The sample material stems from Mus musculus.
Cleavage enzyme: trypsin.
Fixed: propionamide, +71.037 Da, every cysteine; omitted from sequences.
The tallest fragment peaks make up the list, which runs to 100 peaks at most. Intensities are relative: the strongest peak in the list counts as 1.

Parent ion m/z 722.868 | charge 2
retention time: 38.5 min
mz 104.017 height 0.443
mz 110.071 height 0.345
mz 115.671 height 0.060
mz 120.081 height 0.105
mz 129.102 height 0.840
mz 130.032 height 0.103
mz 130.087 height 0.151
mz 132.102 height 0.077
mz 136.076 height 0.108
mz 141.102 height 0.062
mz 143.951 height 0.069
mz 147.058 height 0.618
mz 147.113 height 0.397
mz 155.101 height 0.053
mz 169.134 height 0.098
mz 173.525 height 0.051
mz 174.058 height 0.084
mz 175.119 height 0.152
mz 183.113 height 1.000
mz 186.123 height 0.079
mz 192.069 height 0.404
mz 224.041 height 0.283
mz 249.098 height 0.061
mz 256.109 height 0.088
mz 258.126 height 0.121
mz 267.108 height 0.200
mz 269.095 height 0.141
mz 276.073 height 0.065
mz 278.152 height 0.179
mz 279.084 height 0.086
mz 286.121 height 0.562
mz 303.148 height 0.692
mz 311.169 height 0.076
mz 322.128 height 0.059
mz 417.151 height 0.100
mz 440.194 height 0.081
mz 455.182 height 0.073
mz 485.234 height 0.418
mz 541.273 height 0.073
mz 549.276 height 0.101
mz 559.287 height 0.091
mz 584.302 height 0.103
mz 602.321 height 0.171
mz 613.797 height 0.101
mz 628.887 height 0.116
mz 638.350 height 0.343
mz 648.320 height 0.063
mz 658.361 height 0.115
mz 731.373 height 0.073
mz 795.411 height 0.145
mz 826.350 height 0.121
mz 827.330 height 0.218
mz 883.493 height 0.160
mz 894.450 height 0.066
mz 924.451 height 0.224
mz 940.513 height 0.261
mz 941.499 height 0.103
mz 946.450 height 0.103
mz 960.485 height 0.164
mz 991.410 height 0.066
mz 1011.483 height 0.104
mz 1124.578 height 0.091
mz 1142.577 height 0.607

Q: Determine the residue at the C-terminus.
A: L/I (leucine or isoleucine).

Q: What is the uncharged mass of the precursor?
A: A neutral mass of 1443.721 Da follows from (m/z − 1.00728) × 2.

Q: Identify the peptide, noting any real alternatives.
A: CKPVNTFVHESL (0.99)

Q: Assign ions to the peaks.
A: [(110.071, "imm H"), (120.081, "imm F"), (132.102, "y1"), (147.058, "a1"), (286.121, "b2-NH3"), (303.148, "b2"), (311.169, "int(PVN)"), (485.234, "y4"), (549.276, "b9++"), (559.287, "int(PVNTF)"), (584.302, "y5"), (613.797, "b10++"), (648.320, "b11-H2O++"), (731.373, "y6"), (946.450, "y8"), (960.485, "b8"), (1124.578, "y10-H2O"), (1142.577, "y10")]

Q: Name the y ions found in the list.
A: y1, y4, y5, y6, y8 and y10.

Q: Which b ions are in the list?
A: b2, b8, b9 and b10.

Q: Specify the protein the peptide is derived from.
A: Ribonuclease pancreatic (RNASE1, P61823, Bos taurus), residues 66 to 77.

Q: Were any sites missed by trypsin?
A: None were missed.